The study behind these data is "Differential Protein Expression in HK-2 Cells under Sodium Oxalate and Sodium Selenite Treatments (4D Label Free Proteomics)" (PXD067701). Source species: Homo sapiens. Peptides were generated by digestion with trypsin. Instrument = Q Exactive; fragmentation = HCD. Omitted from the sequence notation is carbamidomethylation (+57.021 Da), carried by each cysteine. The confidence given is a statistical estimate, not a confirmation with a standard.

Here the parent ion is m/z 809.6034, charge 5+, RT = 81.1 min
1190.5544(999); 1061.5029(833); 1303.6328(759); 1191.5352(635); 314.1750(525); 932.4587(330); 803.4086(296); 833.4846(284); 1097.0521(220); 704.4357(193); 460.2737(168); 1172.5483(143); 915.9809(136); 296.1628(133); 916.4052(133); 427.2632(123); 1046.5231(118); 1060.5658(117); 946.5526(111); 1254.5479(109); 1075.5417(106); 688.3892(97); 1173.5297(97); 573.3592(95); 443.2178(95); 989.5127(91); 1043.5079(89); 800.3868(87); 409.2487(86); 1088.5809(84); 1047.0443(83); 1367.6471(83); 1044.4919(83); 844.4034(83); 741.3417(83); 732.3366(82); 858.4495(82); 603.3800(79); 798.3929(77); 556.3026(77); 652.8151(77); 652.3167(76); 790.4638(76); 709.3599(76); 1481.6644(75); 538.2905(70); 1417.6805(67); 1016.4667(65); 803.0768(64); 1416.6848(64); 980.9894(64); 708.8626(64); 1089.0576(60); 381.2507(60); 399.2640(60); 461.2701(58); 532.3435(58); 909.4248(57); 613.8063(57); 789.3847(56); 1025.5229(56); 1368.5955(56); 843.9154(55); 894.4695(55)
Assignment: RHSTPIGISNYPESTIATSDVMSESMVETHDPILGSGK - 0.60
Measured neutral mass: 4042.981 Da
Fragment annotation: 461.2701 -> y5+ | 800.3868 -> y15++ | 843.9154 -> y16++ +S | 909.4248 -> y17++ +M | 1016.4667 -> y19++ +DV | 1061.5029 -> y30+++ | 613.8063 -> b11++ | 1046.5231 -> b10-NH3+